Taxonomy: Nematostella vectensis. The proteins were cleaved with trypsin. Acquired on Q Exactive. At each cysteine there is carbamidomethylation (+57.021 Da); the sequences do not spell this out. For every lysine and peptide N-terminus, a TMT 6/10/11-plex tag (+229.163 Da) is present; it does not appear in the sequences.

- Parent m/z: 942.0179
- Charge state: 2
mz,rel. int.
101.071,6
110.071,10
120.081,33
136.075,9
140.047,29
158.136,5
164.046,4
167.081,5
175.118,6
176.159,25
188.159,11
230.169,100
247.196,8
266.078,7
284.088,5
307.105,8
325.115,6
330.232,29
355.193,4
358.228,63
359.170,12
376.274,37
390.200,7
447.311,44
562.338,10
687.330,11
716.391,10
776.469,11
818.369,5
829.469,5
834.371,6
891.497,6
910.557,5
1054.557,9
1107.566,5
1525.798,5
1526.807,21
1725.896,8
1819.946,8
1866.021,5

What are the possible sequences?
QPFNIYDTIDAK
Certainty: near certain
Competing matches: none close

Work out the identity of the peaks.
376.27: y_1, 447.31: y_2, 562.34: y_3, 776.47: y_5, 891.50: y_6, 1054.56: y_7, 1525.80: y_11, 358.23: b_1, 716.39: b_4, 829.47: b_5, 1107.57: b_7, 330.23: a_1, 359.17: int(PFN), 101.07: Q immonium, 120.08: F immonium, 136.08: Y immonium, 230.17: cleaved tag

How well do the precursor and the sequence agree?
Expected m/z 942.0194; deviation -1.6 ppm.

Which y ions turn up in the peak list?
y1, y2, y3, y5, y6, y7 and y11.